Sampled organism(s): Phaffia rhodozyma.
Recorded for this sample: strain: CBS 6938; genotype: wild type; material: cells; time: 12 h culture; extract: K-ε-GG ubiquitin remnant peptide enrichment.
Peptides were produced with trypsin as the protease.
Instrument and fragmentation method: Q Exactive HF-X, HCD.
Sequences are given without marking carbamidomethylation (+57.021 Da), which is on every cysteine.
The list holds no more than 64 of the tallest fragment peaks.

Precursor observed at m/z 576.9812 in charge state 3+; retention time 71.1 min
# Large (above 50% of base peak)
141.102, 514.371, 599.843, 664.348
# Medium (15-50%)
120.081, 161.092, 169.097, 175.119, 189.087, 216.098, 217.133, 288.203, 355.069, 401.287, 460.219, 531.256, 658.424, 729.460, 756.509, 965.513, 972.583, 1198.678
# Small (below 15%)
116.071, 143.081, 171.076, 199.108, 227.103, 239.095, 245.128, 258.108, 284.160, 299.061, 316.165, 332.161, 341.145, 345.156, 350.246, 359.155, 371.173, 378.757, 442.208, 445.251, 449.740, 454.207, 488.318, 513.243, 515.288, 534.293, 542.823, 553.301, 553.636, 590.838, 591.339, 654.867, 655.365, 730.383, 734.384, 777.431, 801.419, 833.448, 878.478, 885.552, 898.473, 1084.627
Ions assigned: 175.119: y1, 288.203: y2, 401.287: y3, 514.371: y4, 756.509: y5, 378.757: y5++, 885.552: y6, 972.583: y7, 1198.678: y9, 599.843: y9++, 553.301: y13+++, 169.097: b2, 316.165: b3, 531.256: b5, 590.838: y9-H2O++, 654.867: y10-H2O++, 655.365: y10-NH3++, 513.243: b5-H2O, 141.102: a2, 199.108: internal PE-CO, 216.098: internal SQ, 217.133: internal PF-CO, 227.103: internal PE, 245.128: internal PF, 332.161: internal PFS, 460.219: internal PFSQ, 120.081: immonium F, 553.636: y13+++ 13C, 591.339: y9-H2O++ 13C
Leading candidate: APFSQPESEK(+114.04)LLLR
Assignment confidence: 99%
Calculated mass: 1727.9206 Da
Error: +0.7 ppm
Explained intensity: 54%
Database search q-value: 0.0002
Protein match: phenylalanine--tRNA ligase (A0A0F7SWM0)
Protein positions: 324-337
Measured neutral mass: 1727.922 Da
Order not shown by the fragments: S4-Q5, P6-E7
Probably mixed in: HIGPLTDVPAGDIGVGGR [z=3] - 445.251: y5, 730.383: y8, 734.384: b7, 801.419: y9, 833.448: b8, 898.473: y10